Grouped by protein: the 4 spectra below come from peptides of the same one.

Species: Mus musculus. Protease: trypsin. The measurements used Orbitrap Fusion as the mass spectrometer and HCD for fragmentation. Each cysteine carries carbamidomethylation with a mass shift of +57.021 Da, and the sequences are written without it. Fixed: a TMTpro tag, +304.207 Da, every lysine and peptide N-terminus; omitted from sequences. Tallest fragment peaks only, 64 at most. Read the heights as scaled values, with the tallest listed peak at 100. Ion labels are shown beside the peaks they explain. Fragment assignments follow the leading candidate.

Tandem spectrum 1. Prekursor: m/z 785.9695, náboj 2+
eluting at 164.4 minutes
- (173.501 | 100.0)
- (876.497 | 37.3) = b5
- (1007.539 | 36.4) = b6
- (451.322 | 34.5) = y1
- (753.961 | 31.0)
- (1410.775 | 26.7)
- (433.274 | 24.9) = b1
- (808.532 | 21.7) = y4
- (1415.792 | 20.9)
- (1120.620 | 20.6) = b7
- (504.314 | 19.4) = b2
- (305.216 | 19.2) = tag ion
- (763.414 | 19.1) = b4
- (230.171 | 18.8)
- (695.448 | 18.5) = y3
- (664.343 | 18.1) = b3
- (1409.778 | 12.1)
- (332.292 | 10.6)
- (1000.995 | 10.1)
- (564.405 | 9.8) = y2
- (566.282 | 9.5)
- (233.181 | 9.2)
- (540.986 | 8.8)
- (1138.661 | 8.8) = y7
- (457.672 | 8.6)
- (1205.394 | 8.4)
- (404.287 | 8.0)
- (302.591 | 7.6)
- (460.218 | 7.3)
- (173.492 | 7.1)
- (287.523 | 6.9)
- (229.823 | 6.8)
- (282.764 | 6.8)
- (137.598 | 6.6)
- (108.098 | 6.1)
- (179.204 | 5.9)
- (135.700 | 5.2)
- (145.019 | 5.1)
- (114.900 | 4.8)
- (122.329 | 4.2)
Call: QACVLMIK
Estimated probability: 99%
Close rivals: none found

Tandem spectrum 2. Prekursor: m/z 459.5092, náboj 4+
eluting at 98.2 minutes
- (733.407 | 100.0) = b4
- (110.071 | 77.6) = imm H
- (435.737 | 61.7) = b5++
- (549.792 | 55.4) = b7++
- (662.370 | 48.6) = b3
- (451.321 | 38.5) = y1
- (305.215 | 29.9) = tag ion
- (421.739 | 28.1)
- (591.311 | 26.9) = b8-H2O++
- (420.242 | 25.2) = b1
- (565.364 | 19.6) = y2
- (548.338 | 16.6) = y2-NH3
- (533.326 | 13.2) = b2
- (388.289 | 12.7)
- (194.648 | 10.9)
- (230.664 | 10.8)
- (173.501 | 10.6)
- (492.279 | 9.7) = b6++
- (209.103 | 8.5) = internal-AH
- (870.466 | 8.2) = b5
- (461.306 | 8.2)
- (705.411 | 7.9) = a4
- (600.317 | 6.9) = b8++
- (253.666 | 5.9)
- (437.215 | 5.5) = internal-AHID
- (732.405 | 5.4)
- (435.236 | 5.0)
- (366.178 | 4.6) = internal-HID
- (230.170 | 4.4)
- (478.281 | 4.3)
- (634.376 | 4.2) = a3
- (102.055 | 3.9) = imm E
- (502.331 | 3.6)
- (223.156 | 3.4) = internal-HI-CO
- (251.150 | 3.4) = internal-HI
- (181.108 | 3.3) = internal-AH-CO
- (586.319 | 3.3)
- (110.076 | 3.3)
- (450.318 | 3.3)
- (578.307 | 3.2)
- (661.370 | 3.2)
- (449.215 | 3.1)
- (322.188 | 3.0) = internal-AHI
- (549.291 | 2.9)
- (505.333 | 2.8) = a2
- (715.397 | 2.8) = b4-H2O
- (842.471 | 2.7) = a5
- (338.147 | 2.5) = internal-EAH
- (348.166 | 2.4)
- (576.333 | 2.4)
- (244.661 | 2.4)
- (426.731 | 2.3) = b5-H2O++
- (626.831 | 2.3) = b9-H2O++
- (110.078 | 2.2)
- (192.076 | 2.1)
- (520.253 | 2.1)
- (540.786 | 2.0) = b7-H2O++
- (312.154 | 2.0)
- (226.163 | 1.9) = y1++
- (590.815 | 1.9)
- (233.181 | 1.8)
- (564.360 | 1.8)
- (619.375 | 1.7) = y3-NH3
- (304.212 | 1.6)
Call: DLEAHIDTANK
Estimated probability: 99%
Close rivals: none found

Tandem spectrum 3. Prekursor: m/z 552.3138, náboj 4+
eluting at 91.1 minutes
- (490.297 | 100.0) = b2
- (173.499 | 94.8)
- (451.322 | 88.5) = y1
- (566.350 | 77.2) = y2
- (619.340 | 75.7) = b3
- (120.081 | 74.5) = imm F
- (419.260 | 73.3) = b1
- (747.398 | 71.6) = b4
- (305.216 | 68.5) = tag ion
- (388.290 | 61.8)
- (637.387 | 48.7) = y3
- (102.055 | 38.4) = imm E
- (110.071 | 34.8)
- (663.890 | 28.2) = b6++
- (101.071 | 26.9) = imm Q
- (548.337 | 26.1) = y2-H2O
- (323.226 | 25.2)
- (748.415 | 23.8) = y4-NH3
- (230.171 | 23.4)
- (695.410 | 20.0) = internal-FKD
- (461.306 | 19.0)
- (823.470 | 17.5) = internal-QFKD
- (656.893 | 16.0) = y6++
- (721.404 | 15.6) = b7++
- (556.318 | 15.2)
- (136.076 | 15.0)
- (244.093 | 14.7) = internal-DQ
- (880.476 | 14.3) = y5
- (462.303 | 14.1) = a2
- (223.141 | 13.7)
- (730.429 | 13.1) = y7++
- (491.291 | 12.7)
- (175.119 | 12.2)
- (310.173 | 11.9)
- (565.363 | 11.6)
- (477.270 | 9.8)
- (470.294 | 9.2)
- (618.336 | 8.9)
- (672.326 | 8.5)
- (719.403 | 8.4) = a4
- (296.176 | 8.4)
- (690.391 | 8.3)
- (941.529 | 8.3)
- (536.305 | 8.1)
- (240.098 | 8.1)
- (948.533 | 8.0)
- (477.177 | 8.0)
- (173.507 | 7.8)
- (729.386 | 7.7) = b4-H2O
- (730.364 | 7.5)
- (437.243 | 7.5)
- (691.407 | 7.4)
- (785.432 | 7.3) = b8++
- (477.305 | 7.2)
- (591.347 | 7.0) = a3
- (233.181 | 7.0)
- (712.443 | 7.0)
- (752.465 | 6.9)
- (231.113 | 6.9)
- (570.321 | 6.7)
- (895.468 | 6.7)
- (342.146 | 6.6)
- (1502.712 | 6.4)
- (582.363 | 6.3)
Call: NAEQFKDQADK
Estimated probability: 99%
Close rivals: none found

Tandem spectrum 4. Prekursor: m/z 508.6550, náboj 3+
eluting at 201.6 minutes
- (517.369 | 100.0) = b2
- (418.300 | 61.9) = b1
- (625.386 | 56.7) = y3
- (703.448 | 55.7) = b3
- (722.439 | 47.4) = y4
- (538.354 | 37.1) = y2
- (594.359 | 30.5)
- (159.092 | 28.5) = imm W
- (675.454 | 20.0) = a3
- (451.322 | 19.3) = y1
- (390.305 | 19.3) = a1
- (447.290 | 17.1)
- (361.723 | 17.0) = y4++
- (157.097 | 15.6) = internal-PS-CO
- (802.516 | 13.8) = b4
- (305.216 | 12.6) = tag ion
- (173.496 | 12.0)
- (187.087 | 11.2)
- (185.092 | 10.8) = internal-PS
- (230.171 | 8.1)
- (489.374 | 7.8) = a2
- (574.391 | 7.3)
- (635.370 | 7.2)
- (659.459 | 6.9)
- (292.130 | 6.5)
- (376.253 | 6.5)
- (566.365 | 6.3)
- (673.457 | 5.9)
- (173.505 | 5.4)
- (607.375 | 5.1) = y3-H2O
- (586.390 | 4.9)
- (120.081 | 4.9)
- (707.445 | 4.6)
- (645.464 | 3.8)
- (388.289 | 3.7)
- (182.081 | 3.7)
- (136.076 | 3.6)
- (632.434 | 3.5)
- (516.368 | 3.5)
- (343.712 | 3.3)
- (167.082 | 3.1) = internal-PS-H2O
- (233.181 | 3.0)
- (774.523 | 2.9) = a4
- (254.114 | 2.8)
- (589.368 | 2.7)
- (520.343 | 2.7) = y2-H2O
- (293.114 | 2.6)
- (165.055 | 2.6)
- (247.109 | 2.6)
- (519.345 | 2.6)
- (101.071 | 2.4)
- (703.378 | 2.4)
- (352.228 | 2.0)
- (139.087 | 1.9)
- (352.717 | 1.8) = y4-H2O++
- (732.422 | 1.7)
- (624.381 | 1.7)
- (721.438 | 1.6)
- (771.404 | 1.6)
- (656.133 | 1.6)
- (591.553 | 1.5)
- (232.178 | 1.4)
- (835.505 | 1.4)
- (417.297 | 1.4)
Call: LVWVPSSK
Estimated probability: 99%
Close rivals: none found

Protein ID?
Myosin-9 (Myh9, Q8VDD5).